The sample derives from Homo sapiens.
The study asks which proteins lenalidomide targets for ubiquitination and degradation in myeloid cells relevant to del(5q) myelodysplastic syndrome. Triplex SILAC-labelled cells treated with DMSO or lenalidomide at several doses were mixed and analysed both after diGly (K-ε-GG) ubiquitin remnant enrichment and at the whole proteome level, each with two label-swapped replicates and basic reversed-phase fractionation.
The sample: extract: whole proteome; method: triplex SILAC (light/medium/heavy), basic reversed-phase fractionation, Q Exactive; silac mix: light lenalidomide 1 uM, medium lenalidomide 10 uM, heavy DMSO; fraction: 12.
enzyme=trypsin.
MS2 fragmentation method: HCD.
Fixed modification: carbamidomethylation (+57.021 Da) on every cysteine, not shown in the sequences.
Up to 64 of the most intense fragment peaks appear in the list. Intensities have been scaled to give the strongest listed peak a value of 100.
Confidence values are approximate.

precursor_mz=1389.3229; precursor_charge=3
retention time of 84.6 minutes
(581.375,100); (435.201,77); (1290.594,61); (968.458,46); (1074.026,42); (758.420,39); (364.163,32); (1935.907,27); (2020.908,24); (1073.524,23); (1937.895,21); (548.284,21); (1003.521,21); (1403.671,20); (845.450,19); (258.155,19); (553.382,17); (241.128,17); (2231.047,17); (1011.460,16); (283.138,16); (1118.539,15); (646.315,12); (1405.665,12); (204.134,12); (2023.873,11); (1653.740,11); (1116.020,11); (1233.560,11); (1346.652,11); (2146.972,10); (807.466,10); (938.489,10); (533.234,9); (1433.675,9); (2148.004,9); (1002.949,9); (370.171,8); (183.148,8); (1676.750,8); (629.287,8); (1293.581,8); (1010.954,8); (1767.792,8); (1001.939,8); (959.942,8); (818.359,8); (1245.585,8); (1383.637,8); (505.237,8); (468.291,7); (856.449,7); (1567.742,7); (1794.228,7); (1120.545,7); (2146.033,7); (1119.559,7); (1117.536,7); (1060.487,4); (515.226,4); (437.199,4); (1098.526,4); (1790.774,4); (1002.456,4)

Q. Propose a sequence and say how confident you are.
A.
#1 TRPLIPEMCFTSGGENTEPLPANSYIGDDGTSPLIACGK: 99%

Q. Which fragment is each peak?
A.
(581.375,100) [b(5)]; (435.201,77) [y(4)]; (1290.594,61) [y(13)]; (968.458,46) [y(19)^2]; (1074.026,42) [y(21)^2 isotope]; (758.420,39) [y(7)]; (364.163,32) [y(3)]; (1935.907,27) [y(19)]; (2020.908,24) [b(18)]; (1073.524,23) [y(21)^2]; (1937.895,21) [?]; (548.284,21) [y(5)]; (1003.521,21) [y(10)]; (1403.671,20) [y(14)]; (845.450,19) [y(8)]; (258.155,19) [b(2)]; (553.382,17) [a(5)]; (241.128,17) [b(2)-NH3]; (2231.047,17) [b(20)]; (1011.460,16) [b(18)^2 isotope]; (283.138,16) [int(PAN)]; (1118.539,15) [y(11)]; (646.315,12) [int(PANSYI)]; (1405.665,12) [?]; (204.134,12) [y(2)]; (2023.873,11) [?]; (1653.740,11) [?]; (1116.020,11) [b(20)^2]; (1233.560,11) [y(12)]; (1346.652,11) [b(11)]; (2146.972,10) [?]; (807.466,10) [b(7)]; (938.489,10) [?]; (533.234,9) [int(PANSY)]; (1433.675,9) [b(12)]; (2148.004,9) [?]; (1002.949,9) [?]; (370.171,8) [int(PANS)]; (183.148,8) [?]; (1676.750,8) [b(15)]; (629.287,8) [?]; (1293.581,8) [?]; (1010.954,8) [b(18)^2]; (1767.792,8) [y(17)]; (1001.939,8) [b(18)-H2O^2]; (959.942,8) [y(19)-NH3^2]; (818.359,8) [?]; (1245.585,8) [y(24)^2]; (1383.637,8) [parent-NH3^3]; (505.237,8) [?]; (468.291,7) [b(4)]; (856.449,7) [?]; (1567.742,7) [?]; (1794.228,7) [?]; (1120.545,7) [?]; (2146.033,7) [y(21)]; (1119.559,7) [?]; (1117.536,7) [?]; (1060.487,4) [?]; (515.226,4) [?]; (437.199,4) [?]; (1098.526,4) [b(9)]; (1790.774,4) [?]; (1002.456,4) [?]